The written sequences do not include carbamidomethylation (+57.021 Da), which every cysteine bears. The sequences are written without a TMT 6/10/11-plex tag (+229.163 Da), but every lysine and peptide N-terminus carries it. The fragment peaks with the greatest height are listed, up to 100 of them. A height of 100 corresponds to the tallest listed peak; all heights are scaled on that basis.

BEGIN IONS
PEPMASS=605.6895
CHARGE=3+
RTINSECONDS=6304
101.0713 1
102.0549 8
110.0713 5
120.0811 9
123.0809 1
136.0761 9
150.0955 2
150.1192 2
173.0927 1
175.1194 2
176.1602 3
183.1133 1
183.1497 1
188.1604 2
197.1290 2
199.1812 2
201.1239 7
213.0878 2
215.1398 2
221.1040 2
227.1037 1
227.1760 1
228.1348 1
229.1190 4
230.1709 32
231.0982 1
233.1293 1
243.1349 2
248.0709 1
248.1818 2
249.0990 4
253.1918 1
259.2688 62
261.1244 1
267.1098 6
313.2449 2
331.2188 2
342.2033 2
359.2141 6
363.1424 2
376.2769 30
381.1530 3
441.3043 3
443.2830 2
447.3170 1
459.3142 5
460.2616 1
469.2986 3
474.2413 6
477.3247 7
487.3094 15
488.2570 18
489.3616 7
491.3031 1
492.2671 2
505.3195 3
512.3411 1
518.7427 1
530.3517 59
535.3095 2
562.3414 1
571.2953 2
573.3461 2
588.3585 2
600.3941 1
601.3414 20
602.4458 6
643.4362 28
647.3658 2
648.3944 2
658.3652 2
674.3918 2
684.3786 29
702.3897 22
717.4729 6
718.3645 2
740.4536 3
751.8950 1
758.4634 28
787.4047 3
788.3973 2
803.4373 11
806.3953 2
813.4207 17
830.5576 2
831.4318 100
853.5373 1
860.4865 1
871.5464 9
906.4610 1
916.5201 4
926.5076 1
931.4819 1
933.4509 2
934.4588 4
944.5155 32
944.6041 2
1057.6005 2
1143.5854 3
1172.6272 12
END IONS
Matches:
* EELTELLDLAT[Dehydrated]K: probable
Molecular formula: C76[13C]8H141N15[15N]2O26
Error: +1.3 ppm
Explained intensity: 68%
Bond coverage: 11 of 11
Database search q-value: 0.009
Species: Bacillus subtilis
Order not shown by the fragments: none
Peak identities: 102.0549 imm E, 197.1290 internal-LT-H2O, 199.1812 internal-LL-CO, 201.1239 internal-LD-CO, 213.0878 internal-TE-H2O, 215.1398 internal-LT, 227.1760 internal-LL, 229.1190 internal-LD, 230.1709 tag ion, 231.0982 internal-TE, 243.1349 internal-EL, 331.2188 a1, 342.2033 internal-LLD, 359.2141 b1, 376.2769 y1, 441.3043 y2-H2O, 459.3142 y2, 460.2616 a2, 488.2570 b2, 512.3411 y3-H2O, 530.3517 y3, 573.3461 a3, 601.3414 b3, 643.4362 y4, 674.3918 a4, 684.3786 b4-H2O, 702.3897 b4, 740.4536 y5-H2O, 758.4634 y5, 803.4373 a5, 813.4207 b5-H2O, 831.4318 b5, 853.5373 y6-H2O, 871.5464 y6, 916.5201 a6, 926.5076 b6-H2O, 944.5155 b6, 1057.6005 b7, 1172.6272 b8

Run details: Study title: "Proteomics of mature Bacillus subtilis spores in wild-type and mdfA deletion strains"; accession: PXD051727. Taxon: Bacillus subtilis PY79. Experimental condition: strain: PY79; material: mature spores; extract: high pH reversed-phase peptide fraction; fraction: 3. Digestion protease: trypsin. The experiment used Orbitrap Fusion as its mass spectrometer.